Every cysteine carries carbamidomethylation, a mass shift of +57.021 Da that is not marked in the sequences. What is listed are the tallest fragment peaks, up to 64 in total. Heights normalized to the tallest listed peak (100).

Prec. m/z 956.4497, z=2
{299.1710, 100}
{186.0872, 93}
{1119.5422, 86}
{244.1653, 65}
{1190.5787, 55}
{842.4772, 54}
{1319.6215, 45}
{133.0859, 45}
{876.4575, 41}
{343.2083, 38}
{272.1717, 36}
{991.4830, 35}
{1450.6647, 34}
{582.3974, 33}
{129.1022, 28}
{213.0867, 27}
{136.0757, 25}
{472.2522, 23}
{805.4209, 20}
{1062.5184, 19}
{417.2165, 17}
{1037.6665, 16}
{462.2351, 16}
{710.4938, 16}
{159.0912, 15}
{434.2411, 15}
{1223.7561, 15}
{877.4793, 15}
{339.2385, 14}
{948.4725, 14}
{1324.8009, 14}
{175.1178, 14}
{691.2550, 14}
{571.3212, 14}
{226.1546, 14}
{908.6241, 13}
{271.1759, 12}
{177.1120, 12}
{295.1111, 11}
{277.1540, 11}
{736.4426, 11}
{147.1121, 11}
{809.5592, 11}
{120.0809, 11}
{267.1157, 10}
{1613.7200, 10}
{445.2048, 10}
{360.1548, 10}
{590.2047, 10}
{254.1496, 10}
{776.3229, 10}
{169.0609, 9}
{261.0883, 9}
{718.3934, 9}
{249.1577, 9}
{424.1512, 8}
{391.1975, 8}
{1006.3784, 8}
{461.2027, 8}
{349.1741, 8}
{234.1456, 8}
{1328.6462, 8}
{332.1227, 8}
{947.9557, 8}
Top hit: ANLYMEAGADASFVEAPR
ID confidence: confident
Theoretical neutral mass: 1910.8833 Da | Precursor mass error: +0.8 ppm | Cleavages seen: 16 of 17 | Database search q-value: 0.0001 | Measured neutral mass: 1910.885 Da
Marked peaks:
{299.1710, 100} <b3>
{186.0872, 93} <b2>
{1119.5422, 86} <y11>
{244.1653, 65} <unknown>
{1190.5787, 55} <y12>
{842.4772, 54} <unknown>
{1319.6215, 45} <y13>
{133.0859, 45} <unknown>
{876.4575, 41} <y8>
{343.2083, 38} <y3>
{272.1717, 36} <y2>
{991.4830, 35} <y9>
{1450.6647, 34} <y14>
{582.3974, 33} <unknown>
{129.1022, 28} <unknown>
{213.0867, 27} <unknown>
{136.0757, 25} <imm(Y)>
{472.2522, 23} <y4>
{805.4209, 20} <y7>
{1062.5184, 19} <y10>
{417.2165, 17} <unknown>
{1037.6665, 16} <unknown>
{462.2351, 16} <b4>
{710.4938, 16} <unknown>
{159.0912, 15} <unknown>
{434.2411, 15} <a4>
{1223.7561, 15} <unknown>
{877.4793, 15} <unknown>
{339.2385, 14} <unknown>
{948.4725, 14} <unknown>
{1324.8009, 14} <unknown>
{175.1178, 14} <y1>
{691.2550, 14} <unknown>
{571.3212, 14} <y5>
{226.1546, 14} <unknown>
{908.6241, 13} <unknown>
{271.1759, 12} <a3>
{177.1120, 12} <unknown>
{295.1111, 11} <YM internal>
{277.1540, 11} <LY internal>
{736.4426, 11} <unknown>
{147.1121, 11} <unknown>
{809.5592, 11} <unknown>
{120.0809, 11} <imm(F)>
{267.1157, 10} <YM-CO internal>
{1613.7200, 10} <y15>
{445.2048, 10} <b4-NH3>
{360.1548, 10} <unknown>
{590.2047, 10} <unknown>
{254.1496, 10} <unknown>
{776.3229, 10} <b7-NH3>
{169.0609, 9} <b2-NH3>
{261.0883, 9} <ME internal>
{718.3934, 9} <y6>
{249.1577, 9} <LY-CO internal>
{424.1512, 8} <YME internal>
{391.1975, 8} <NLY internal>
{1006.3784, 8} <unknown>
{461.2027, 8} <unknown>
{349.1741, 8} <unknown>
{234.1456, 8} <unknown>
{1328.6462, 8} <unknown>
{332.1227, 8} <unknown>
{947.9557, 8} <unknown>

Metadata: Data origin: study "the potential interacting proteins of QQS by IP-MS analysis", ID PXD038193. Sample: Arabidopsis thaliana. Sample details: material: anthers; time: flower stage 12-15; genotype: wild type; extract: anti-FLAG immunoprecipitation. Digestion protease: trypsin. Peptides were fragmented with HCD and the spectra were recorded on LTQ.